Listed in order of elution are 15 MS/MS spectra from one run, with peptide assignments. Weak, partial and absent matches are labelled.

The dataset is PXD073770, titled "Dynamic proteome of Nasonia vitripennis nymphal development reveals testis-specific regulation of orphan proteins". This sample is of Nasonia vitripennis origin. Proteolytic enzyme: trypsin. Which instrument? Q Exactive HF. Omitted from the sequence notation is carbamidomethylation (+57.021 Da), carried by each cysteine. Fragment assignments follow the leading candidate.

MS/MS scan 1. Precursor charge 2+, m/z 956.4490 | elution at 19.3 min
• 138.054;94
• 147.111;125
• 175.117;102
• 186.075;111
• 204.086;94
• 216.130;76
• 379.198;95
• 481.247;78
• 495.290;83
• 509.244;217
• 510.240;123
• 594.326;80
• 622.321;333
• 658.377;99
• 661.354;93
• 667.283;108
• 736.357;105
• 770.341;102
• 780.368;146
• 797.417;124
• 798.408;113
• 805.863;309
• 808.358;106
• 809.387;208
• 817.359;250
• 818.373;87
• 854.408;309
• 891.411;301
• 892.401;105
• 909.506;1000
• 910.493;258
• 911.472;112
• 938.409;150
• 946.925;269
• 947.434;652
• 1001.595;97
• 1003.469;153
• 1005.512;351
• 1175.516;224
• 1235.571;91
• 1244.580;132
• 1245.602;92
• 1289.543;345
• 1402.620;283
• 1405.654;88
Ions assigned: 147.11 y1; 379.20 y3; 481.25 a5; 509.24 b5; 594.33 a6; 622.32 b6; 667.28 y5; 736.36 b7; 770.34 y12²⁺; 780.37 y6; 805.86 y13²⁺; 808.36 b14-H2O²⁺; 817.36 b14²⁺; 891.41 y7-H2O; 946.93 prec-H2O²⁺; 947.43 prec-NH3²⁺; 1175.52 y9; 1244.58 b11; 1289.54 y10; 1402.62 y11
Leading candidate: GKDAHLNHEELCQTMK via the M+1 peak
Assignment confidence: 99%
Also possible: none
Bonds covered: 10 of 15

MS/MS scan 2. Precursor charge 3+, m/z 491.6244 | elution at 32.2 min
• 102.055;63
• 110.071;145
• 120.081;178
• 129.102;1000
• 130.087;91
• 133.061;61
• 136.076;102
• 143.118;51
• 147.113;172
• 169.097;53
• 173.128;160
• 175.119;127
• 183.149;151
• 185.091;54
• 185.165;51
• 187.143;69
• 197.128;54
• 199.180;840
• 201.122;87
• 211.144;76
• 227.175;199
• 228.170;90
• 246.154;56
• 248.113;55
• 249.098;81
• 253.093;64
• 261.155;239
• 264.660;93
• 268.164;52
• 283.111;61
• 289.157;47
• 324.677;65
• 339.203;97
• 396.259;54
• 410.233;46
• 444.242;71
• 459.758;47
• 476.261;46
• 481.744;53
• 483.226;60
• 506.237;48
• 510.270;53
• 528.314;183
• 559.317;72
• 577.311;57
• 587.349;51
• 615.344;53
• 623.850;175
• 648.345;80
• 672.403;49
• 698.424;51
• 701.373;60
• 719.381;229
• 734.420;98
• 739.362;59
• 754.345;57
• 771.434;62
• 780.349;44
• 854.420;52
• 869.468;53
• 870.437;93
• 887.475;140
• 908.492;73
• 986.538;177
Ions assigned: 110.07 H immonium; 133.06 y1; 199.18 a2; 227.18 b2; 261.16 y2; 264.66 y5²⁺; 268.16 int. PAV; 339.20 int. PIQ; 396.26 int. PAVK; 476.26 int. PIQH; 510.27 y10-NH3²⁺; 528.31 y5; 577.31 int. PIQHT; 623.85 y12²⁺; 648.35 int. PIQHTA; 771.43 y8; 908.49 y9
Leading candidate: IIPIQHTAAPAVKN
Assignment confidence: 85%
Also possible: none
Precursor error: +0.2 ppm
Bonds covered: 6 of 13

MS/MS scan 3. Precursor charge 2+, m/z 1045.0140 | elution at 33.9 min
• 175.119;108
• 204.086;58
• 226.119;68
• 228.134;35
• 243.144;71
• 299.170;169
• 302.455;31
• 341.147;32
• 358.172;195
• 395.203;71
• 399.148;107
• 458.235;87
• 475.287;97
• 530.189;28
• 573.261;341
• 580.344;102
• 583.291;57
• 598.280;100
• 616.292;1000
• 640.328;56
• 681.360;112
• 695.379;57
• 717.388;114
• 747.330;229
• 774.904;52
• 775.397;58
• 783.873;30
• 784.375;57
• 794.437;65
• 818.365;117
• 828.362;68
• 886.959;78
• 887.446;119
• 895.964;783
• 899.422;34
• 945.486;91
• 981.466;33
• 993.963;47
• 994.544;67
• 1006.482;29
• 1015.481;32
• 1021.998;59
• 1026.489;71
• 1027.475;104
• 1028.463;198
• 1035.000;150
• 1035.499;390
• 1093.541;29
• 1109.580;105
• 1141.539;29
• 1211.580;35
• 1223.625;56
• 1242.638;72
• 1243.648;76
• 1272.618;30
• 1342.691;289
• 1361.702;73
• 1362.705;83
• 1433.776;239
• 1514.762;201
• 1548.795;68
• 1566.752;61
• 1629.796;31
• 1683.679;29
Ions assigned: 175.12 y1; 243.14 int. GGK; 358.17 int. DGGK; 395.20 y3; 458.24 b4; 573.26 b5; 1035.00 prec-H2O²⁺; 1035.50 prec-NH3²⁺; 1272.62 y11; 1362.71 b13; 1514.76 y14; 1629.80 y15
Leading candidate: SVRDDGGKYTIVASNEYGR via the M+2 peak
Assignment confidence: 90%
Also possible: none
Bonds covered: 6 of 18

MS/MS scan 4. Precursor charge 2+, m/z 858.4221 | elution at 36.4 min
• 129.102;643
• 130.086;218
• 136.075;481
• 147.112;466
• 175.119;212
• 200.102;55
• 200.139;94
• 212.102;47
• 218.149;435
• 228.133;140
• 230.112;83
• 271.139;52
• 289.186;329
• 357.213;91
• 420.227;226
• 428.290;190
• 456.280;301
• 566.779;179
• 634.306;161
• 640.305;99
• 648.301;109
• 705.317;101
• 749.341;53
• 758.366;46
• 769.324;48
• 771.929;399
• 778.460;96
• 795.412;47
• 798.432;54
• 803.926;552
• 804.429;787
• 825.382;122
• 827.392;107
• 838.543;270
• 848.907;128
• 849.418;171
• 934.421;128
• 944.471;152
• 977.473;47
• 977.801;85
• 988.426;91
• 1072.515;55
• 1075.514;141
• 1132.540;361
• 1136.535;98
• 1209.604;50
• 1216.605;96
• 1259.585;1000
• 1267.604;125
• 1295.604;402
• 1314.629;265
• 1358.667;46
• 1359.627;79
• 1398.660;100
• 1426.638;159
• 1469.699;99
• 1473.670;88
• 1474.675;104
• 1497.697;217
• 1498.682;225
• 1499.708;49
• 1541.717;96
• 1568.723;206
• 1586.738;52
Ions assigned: 129.10 y1-H2O; 130.09 y1-NH3; 136.08 Y immonium; 147.11 y1; 200.10 b2; 200.14 y2-H2O; 218.15 y2; 271.14 b3; 289.19 y3; 420.23 y4; 566.78 b11²⁺; 640.31 y6; 648.30 b12²⁺; 705.32 b13-NH3²⁺; 749.34 b14²⁺; 758.37 y14²⁺; 848.91 prec-H2O²⁺; 944.47 b9; 1075.51 b10; 1132.54 b11; 1267.60 a12; 1295.60 b12; 1426.64 b13; 1497.70 b14; 1498.68 y14-NH3; 1568.72 b15
Leading candidate: AQALRDTSTMGYMAAK via the M+1 peak
Assignment confidence: 99%
Also possible: none
Bonds covered: 9 of 15

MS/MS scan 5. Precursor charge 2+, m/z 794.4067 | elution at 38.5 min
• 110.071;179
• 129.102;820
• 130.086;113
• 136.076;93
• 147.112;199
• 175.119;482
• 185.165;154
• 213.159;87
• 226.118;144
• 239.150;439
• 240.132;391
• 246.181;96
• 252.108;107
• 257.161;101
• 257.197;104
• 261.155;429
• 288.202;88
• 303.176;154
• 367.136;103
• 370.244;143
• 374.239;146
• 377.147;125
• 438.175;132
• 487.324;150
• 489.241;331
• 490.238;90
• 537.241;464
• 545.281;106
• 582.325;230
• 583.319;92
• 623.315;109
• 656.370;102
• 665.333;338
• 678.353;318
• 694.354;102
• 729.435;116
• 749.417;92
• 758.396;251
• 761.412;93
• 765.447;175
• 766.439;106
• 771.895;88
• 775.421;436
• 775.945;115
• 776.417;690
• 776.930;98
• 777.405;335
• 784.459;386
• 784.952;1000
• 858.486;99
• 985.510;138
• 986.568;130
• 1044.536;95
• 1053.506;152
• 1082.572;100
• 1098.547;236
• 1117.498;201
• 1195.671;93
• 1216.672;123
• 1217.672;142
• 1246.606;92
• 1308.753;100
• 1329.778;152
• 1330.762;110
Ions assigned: 136.08 Y immonium; 175.12 y1; 758.40 y13²⁺; 985.51 y9; 1246.61 y11
Leading candidate: ARLTCPPEVAYGPR via the M+1 peak
Assignment confidence: 30%
Also possible: VDQKPKENSAEDVK via the M+1 peak [5%]

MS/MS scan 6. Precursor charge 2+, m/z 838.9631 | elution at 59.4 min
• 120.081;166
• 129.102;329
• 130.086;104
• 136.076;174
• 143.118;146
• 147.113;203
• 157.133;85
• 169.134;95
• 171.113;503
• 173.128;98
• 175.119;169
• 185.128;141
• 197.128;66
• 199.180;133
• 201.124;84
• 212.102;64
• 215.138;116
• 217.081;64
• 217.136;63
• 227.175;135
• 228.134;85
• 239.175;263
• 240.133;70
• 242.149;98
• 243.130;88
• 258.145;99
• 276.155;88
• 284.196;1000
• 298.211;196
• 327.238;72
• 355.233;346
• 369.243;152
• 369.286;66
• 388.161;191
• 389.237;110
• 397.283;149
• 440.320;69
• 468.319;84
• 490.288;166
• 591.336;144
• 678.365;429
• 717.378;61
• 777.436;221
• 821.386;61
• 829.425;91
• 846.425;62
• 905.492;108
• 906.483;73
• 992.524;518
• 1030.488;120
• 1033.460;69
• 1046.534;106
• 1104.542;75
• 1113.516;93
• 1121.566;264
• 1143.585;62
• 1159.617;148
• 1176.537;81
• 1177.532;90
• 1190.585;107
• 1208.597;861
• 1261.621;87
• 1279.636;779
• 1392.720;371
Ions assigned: 129.10 y1-H2O; 130.09 y1-NH3; 143.12 a2; 147.11 y1; 157.13 int. AI-CO; 171.11 b2; 185.13 int. AI; 197.13 int. TL-H2O; 199.18 int. IL-CO; 215.14 int. TL; 217.08 int. SE; 227.18 int. IL; 228.13 int. QV; 258.15 y2-H2O; 276.16 y2; 284.20 b3; 298.21 int. AIL; 369.29 a4; 389.24 y3; 397.28 b4; 440.32 a5; 468.32 b5; 490.29 y4; 591.34 y5; 678.37 y6; 777.44 y7; 905.49 y8; 992.52 y9; 1104.54 y10-NH3; 1121.57 y10; 1190.59 y11-H2O; 1208.60 y11; 1261.62 y12-H2O; 1279.64 y12; 1392.72 y13
Leading candidate: VAILASESQVSTTLEK via the M+1 peak
Assignment confidence: 99%
Also possible: none
Bonds covered: 14 of 15

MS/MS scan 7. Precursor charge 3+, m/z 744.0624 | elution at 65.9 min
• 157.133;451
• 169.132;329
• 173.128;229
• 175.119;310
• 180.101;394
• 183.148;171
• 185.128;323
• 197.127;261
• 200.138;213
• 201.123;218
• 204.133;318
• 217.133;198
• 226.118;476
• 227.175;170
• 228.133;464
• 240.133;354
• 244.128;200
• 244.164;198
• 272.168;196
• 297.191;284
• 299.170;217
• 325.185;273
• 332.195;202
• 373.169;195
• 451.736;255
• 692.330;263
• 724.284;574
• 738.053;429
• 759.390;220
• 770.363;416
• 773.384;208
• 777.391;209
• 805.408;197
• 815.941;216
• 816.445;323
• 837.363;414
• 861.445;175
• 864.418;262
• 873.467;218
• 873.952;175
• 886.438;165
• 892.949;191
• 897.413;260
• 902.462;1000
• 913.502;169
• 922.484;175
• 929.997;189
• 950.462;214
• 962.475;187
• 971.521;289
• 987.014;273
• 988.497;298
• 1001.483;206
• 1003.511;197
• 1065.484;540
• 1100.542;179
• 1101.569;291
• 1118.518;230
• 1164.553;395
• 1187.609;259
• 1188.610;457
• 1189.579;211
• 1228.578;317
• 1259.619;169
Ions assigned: 157.13 a2; 175.12 y1; 185.13 b2; 226.12 int. AAT-H2O; 244.13 int. AAT; 244.16 a3; 325.19 int. PLN; 451.74 y8²⁺; 692.33 y6; 738.05 prec-NH3³⁺; 805.41 y7; 902.46 y8; 1003.51 y9; 1259.62 y12
Leading candidate: AISLIHSFTNAATPLNTNSTR via the M+1 peak
Assignment confidence: 90%
Also possible: none
Bonds covered: 7 of 20

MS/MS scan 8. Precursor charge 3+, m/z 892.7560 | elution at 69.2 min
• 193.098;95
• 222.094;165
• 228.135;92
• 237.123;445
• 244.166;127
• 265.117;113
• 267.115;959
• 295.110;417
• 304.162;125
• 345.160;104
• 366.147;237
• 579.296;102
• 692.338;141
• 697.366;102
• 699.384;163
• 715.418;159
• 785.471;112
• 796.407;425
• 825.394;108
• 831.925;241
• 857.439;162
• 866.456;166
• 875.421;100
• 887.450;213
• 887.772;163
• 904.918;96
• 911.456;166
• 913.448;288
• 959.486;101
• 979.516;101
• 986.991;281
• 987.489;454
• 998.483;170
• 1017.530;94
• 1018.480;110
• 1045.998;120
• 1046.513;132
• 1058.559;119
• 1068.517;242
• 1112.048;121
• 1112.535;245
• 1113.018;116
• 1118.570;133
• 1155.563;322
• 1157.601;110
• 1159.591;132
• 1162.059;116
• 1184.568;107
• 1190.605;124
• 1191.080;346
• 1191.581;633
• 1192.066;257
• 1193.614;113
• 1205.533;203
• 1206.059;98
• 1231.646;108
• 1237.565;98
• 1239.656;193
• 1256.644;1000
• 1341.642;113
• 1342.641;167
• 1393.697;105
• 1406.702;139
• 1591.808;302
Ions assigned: 228.14 int. QV; 267.12 a2; 295.11 b2; 366.15 b3; 697.37 y12²⁺; 715.42 y6; 796.41 y14²⁺; 831.93 y15²⁺; 913.45 y16²⁺; 959.49 y8; 986.99 y17²⁺; 987.49 y17²⁺ iso1; 1058.56 y9; 1068.52 y18²⁺; 1112.05 y19²⁺; 1155.56 y20²⁺; 1159.59 y10; 1191.08 y21²⁺; 1191.58 y21²⁺ iso1; 1256.64 y11; 1393.70 y12; 1591.81 y14
Leading candidate: MYASSYFYAPTHPTVEDQVELAR via the M+1 peak
Assignment confidence: 99%
Also possible: none
Bonds covered: 14 of 22

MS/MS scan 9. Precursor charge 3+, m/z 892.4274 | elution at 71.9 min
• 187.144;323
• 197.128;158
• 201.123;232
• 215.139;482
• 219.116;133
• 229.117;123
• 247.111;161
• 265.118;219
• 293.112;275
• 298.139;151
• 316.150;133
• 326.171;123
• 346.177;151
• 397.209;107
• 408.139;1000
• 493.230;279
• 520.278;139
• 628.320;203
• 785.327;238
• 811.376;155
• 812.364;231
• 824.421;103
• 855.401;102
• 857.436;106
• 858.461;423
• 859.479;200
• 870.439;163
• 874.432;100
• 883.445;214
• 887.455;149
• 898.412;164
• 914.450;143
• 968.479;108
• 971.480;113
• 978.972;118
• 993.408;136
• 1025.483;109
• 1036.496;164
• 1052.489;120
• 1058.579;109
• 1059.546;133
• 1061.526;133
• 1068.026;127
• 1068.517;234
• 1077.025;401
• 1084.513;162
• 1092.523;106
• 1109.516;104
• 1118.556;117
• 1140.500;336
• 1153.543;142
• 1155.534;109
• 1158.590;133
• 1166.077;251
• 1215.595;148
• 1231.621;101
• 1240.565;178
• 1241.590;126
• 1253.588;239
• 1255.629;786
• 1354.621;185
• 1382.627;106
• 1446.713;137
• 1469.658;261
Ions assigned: 265.12 a2; 293.11 b2; 326.17 int. DIP; 397.21 int. PVEA; 408.14 b3; 628.32 y11²⁺; 811.38 y7; 914.45 y17²⁺; 978.97 y18²⁺; 1061.53 y9; 1068.03 y20-H2O²⁺; 1068.52 y20-NH3²⁺; 1077.03 y20²⁺; 1092.52 b20²⁺; 1158.59 y10; 1255.63 y11
Leading candidate: YEDIPVEASGEDIPPHISSFDEVK via the M+2 peak
Assignment confidence: 90%
Also possible: none
Bonds covered: 10 of 23

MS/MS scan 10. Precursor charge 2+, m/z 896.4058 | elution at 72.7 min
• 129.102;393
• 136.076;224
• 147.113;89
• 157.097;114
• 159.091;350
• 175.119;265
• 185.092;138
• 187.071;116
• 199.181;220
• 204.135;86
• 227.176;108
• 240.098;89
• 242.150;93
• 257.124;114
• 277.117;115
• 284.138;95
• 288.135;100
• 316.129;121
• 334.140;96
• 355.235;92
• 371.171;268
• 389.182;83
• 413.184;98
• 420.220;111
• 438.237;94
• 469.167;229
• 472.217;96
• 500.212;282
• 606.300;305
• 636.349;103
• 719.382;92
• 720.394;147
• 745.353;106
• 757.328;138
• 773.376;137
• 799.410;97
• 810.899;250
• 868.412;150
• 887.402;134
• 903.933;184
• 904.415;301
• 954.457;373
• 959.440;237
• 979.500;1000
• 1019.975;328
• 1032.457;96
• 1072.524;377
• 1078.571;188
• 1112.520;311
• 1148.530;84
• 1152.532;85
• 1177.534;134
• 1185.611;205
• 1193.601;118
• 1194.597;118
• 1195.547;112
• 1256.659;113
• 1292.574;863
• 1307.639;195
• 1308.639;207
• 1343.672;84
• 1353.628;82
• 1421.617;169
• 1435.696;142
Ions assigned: 129.10 y1-H2O; 147.11 y1; 159.09 W immonium; 204.14 y2; 420.22 y4-H2O; 438.24 y4; 745.35 y13²⁺; 887.40 prec-NH3²⁺; 1152.53 y10
Leading candidate: WDHSIQWDVADFSGK via the M+1 peak
Assignment confidence: 50%
Also possible: WDHSIQ[Deamidated]WDVADFSGK [5%]

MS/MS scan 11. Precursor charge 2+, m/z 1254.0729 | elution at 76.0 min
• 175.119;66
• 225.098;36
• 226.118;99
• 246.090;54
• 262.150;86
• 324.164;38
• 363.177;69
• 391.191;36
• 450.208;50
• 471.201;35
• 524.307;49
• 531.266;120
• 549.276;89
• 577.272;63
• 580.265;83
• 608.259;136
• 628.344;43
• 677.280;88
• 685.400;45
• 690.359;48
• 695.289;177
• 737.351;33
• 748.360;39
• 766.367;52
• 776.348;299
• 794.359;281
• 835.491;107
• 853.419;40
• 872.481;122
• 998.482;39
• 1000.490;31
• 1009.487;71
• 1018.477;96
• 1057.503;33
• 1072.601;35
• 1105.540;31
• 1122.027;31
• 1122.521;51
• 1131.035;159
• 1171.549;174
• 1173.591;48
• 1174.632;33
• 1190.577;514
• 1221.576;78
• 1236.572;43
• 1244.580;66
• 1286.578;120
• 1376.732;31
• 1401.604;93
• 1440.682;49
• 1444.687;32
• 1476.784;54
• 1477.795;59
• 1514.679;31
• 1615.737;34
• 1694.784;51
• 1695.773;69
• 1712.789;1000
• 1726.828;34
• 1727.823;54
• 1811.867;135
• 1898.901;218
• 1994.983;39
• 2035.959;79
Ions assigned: 175.12 y1; 225.10 int. HS; 226.12 int. PQ; 246.09 b2; 262.15 y2; 324.16 int. HSV; 363.18 int. PQH; 391.19 y3; 450.21 int. PQHS; 471.20 b4; 549.28 int. PQHSV; 577.27 y4; 580.27 a5; 608.26 b5; 677.28 b6-H2O; 690.36 y5; 695.29 b6; 766.37 a7; 776.35 b7-H2O; 794.36 b7; 853.42 y6; 1000.49 y7; 1018.48 y17²⁺; 1057.50 y8; 1105.54 b10; 1122.03 y19-H2O²⁺; 1122.52 y19-NH3²⁺; 1131.04 y19²⁺; 1171.55 y9; 1244.58 prec-H2O²⁺; 1286.58 y10; 1401.60 y11; 1514.68 y12; 1615.74 y13; 1694.78 y14-H2O; 1695.77 y14-NH3; 1712.79 y14; 1811.87 y15; 1898.90 y16; 2035.96 y17
Leading candidate: MNPQHSVPTIDDNGFYLWESR via the M+1 peak
Assignment confidence: 99%
Also possible: none
Bonds covered: 18 of 20

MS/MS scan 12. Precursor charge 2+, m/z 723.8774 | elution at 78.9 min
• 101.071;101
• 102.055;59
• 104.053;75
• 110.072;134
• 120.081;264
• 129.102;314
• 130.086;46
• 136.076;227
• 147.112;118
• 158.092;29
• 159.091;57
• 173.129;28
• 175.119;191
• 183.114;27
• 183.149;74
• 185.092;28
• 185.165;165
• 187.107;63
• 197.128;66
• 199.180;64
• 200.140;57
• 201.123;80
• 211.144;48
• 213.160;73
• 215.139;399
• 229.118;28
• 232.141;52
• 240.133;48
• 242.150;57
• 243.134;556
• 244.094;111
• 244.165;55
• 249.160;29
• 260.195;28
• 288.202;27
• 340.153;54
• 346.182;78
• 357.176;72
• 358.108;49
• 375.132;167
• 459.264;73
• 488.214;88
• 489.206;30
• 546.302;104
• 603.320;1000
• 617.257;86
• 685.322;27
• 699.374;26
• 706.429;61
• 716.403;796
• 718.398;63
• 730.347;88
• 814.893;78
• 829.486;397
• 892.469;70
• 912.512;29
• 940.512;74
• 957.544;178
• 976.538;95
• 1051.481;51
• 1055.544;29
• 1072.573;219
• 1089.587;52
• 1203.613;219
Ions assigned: 101.07 Q immonium; 102.06 E immonium; 104.05 M immonium; 158.09 y1-NH3; 173.13 int. SI-CO; 175.12 y1; 183.11 int. SI-H2O; 201.12 int. SI; 215.14 a2; 232.14 y2; 242.15 int. QL; 243.13 b2; 244.09 int. DQ; 346.18 y3; 357.18 int. DQL; 375.13 int. MDQ; 459.26 y4; 488.21 int. MDQL; 489.21 b4; 546.30 y5; 603.32 y6; 617.26 b5; 699.37 y7-NH3; 716.40 y7; 730.35 b6; 829.49 y8; 940.51 y9-NH3; 957.54 y9; 1055.54 y10-NH3; 1072.57 y10; 1203.61 y11
Leading candidate: LEMDQLIGSINGR via the M+1 peak
Assignment confidence: 99%
Also possible: none
Bonds covered: 11 of 12

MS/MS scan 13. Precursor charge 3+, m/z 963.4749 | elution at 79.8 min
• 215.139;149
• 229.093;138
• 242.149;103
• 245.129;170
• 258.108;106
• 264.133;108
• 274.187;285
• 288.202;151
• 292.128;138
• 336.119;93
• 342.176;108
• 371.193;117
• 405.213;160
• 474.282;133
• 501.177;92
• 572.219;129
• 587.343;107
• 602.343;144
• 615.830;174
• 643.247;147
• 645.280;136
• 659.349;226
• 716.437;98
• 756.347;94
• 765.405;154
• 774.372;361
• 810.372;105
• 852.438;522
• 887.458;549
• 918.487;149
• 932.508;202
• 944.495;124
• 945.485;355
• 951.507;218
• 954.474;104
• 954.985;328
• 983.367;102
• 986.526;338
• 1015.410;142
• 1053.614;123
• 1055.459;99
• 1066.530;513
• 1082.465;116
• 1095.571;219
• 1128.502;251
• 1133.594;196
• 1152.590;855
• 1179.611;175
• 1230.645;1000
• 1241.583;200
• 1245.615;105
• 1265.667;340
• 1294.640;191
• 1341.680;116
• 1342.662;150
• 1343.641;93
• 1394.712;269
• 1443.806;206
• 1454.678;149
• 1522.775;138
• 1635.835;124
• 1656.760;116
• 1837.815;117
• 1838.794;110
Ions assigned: 242.15 int. GAI; 258.11 int. EGA; 288.20 y2; 336.12 b3; 371.19 int. EGAI; 615.83 y11²⁺; 659.35 y6; 756.35 b13-NH3²⁺; 774.37 y7; 887.46 y8; 986.53 y9; 1015.41 b8; 1128.50 b9; 1133.59 y10; 1230.65 y11; 1241.58 b10; 1341.68 y12-NH3; 1656.76 b14
Leading candidate: YGDVCKYEILTADQPFVIDNEGAIR via the M+2 peak
Assignment confidence: 90%
Also possible: none
Bonds covered: 11 of 24

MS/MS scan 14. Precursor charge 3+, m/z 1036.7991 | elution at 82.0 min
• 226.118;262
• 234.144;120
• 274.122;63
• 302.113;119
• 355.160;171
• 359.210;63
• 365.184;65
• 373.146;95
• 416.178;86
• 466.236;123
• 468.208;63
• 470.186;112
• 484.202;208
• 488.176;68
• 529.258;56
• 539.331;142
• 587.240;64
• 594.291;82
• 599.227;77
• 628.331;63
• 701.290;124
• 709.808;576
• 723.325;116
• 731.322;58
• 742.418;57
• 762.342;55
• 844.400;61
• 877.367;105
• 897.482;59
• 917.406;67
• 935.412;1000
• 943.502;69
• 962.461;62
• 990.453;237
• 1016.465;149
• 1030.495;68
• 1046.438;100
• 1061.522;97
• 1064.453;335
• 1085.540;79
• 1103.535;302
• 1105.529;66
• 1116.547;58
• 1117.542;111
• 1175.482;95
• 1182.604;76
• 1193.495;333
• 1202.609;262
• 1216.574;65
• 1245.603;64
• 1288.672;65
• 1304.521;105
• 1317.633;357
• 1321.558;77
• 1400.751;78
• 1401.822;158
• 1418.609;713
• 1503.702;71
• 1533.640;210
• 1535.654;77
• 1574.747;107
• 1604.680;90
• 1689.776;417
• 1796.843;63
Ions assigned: 226.12 int. PQ; 234.14 y2; 302.11 int. DW; 355.16 int. PQE; 359.21 b3; 365.18 y3; 466.24 y4; 468.21 y8²⁺; 470.19 int. DPQE; 484.20 int. PQEE; 488.18 int. DWAD; 594.29 y5; 701.29 y12-NH3²⁺; 709.81 y12²⁺; 762.34 b6; 877.37 b7; 917.41 y8-H2O; 935.41 y8; 962.46 a8; 990.45 b8; 1046.44 y9-H2O; 1064.45 y9; 1103.54 b9; 1175.48 y10-H2O; 1193.50 y10; 1202.61 b10; 1304.52 y11-NH3; 1317.63 b11; 1321.56 y11; 1418.61 y12; 1503.70 b12; 1533.64 y13; 1574.75 b13; 1604.68 y14; 1689.78 b14
Leading candidate: MKVWGCDIIVDWADPQEEPDEQTMSK via the M+1 peak
Assignment confidence: 99%
Also possible: none
Bonds covered: 18 of 25

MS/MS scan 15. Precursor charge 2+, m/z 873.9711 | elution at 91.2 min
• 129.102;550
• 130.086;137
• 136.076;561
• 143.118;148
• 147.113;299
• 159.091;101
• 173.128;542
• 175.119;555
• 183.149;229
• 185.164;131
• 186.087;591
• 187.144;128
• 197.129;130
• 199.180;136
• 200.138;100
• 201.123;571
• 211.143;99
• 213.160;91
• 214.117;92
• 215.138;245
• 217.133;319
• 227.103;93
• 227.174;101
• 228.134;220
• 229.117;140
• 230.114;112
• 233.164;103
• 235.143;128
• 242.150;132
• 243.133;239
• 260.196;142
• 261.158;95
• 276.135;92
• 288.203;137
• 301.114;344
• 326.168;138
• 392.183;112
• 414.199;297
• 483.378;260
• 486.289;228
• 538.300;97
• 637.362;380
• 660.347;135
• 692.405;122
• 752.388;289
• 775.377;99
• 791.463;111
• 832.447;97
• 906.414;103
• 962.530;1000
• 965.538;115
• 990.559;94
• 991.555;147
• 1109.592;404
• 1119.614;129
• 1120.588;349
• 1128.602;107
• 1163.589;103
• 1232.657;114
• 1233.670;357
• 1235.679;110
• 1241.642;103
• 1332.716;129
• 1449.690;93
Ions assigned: 129.10 y1-H2O; 130.09 y1-NH3; 147.11 y1; 186.09 b2; 260.20 y2; 301.11 b3; 414.20 b4; 991.56 y9; 1120.59 y10; 1233.67 y11
Leading candidate: NADIVIEAVFEDLGIK via the M+1 peak
Assignment confidence: 98%
Also possible: none
Bonds covered: 8 of 15